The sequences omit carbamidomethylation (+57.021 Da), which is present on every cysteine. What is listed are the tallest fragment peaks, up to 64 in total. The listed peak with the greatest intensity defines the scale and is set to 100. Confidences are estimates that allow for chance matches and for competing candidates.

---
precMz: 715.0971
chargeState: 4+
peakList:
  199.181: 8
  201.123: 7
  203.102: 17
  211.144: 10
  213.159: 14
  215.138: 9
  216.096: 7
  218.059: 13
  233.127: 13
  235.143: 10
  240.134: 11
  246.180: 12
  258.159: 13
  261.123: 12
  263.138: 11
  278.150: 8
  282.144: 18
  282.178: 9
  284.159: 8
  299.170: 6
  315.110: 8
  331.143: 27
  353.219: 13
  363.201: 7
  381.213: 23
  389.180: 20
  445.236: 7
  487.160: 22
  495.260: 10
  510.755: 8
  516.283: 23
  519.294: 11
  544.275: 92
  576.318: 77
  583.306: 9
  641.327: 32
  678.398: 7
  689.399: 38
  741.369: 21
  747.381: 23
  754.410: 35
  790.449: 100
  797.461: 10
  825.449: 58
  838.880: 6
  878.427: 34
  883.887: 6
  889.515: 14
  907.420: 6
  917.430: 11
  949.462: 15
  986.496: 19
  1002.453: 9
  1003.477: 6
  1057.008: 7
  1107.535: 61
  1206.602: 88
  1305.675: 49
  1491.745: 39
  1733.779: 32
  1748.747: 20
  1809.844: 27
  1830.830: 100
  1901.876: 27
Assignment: TTPPSVYPLAPGCGDTTGSSVTLGCLVK with a sodium ion in place of a proton (+21.982 Da); the site is not settled
Confidence in the match: 40%
Neutral mass: 2856.359 Da
Peak identities:
y7	790.449
y18	1830.830
int. PPSVY	544.275
y5	576.318
y13-NH3	1305.675
y6	689.399
int. PPSVYP	641.327
y17	1733.779
int. LGC	331.143
y19	1901.876
int. PPSV	381.213
b3-H2O	282.144
b2	203.102
y8	889.515
y2	246.180
y4	519.294
b6	583.306
int. PLA	282.178
int. PSV	284.159
int. PGC	315.110
y16^2+	838.880

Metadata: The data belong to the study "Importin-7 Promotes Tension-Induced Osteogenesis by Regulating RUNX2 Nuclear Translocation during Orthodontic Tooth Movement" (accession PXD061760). The specimen is from Rattus norvegicus. Experimental condition: material: bone marrow mesenchymal stem cells (lysate); pull-down: anti-IPO7 antibody; extract: immunoprecipitate. Cleavage enzyme: trypsin. Which instrument? Q Exactive. These are deconvoluted peaks, so an ion of higher charge, the precursor included, can appear at its 1+ m/z.